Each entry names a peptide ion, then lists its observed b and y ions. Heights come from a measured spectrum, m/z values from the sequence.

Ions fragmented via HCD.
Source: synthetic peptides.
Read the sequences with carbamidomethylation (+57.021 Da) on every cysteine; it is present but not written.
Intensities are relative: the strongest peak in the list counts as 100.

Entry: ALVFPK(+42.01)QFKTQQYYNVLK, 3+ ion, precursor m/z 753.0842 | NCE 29
147.11 / 6% [y1]
185.13 / 62% [b2]
260.20 / 8% [y2]
284.20 / 40% [b3]
359.27 / 4% [y3]
431.27 / 3% [b4]
473.31 / 5% [y4]
636.37 / 5% [y5]
642.85 / 2% [y10(2+)]
716.39 / 3% [y11(2+)]
780.41 / 3% [y12(2+)]
799.43 / 6% [y6]
865.47 / 11% [y13(2+)]
913.99 / 100% [y14(2+)]
927.49 / 5% [y7]
987.53 / 50% [y15(2+)]
1037.06 / 13% [y16(2+)]
1055.55 / 3% [y8]
1156.60 / 8% [y9]
1284.69 / 4% [y10]
1431.76 / 4% [y11]
1559.82 / 3% [y12]

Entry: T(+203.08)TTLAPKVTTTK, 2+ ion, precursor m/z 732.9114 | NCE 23
248.16 / 7% [y2]
406.18 / 10% [b2]
580.85 / 7% [y11(2+)]
774.47 / 100% [y7]
845.51 / 46% [y8]
958.59 / 11% [y9]
1059.64 / 26% [y10]

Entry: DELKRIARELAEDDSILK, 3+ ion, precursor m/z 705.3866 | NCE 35
147.11 / 100% [y1]
245.08 / 11% [b2]
260.20 / 68% [y2]
358.16 / 2% [b3]
373.28 / 3% [y3]
460.31 / 13% [y4]
491.79 / 6% [b8(2+)]
556.31 / 5% [b9(2+)]
575.34 / 5% [y5]
612.86 / 3% [b10(2+)]
642.36 / 2% [b5]
648.38 / 5% [b11(2+)]
690.37 / 2% [y6]
712.90 / 15% [b12(2+)]
736.90 / 2% [y13(2+)]
770.41 / 48% [b13(2+)]
819.41 / 14% [y7]
827.92 / 91% [b14(2+)]
871.44 / 77% [b15(2+)]
879.00 / 2% [y15(2+)]
890.45 / 3% [y8]
927.98 / 46% [b16(2+)]
984.52 / 21% [b17(2+)]
1132.57 / 1% [y10]

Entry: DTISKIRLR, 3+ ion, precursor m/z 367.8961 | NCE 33
175.12 / 19% [y1]
217.08 / 6% [b2]
279.20 / 3% [y4(2+)]
288.20 / 5% [y2]
343.25 / 8% [y5(2+)]
386.76 / 100% [y6(2+)]
443.30 / 65% [y7(2+)]
444.30 / 8% [y3]
493.83 / 8% [y8(2+)]
557.39 / 4% [y4]
685.48 / 2% [y5]
772.52 / 5% [y6]

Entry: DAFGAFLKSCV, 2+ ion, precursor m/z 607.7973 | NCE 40
118.09 / 10% [y1]
187.07 / 58% [b2]
278.12 / 37% [y2]
334.14 / 19% [b3]
365.15 / 24% [y3]
377.20 / 2% [y6(2+)]
391.16 / 30% [b4]
462.20 / 13% [b5]
493.24 / 100% [y4]
606.33 / 41% [y5]
609.27 / 3% [b6]
753.40 / 20% [y6]
824.43 / 7% [y7]
881.45 / 17% [y8]
937.48 / 2% [b9]
1028.52 / 1% [y9]

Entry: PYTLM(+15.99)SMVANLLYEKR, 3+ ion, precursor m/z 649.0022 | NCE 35
175.12 / 45% [y1]
261.12 / 23% [b2]
298.16 / 10% [y4(2+)]
303.21 / 39% [y2]
354.71 / 7% [y5(2+)]
362.17 / 23% [b3]
411.25 / 10% [y6(2+)]
432.26 / 17% [y3]
475.26 / 16% [b4]
503.79 / 9% [y8(2+)]
553.32 / 5% [y9(2+)]
595.32 / 92% [y4]
622.29 / 13% [b5]
662.36 / 10% [y11(2+)]
708.40 / 100% [y5]
709.32 / 21% [b6]
792.42 / 8% [y13(2+)]
821.49 / 31% [y6]
840.36 / 23% [b7]
842.94 / 9% [y14(2+)]
924.47 / 7% [y15(2+)]
935.53 / 49% [y7]
939.43 / 17% [b8]
1006.57 / 61% [y8]
1010.47 / 7% [b9]
1105.64 / 28% [y9]
1124.51 / 8% [b10]
1323.71 / 18% [y11]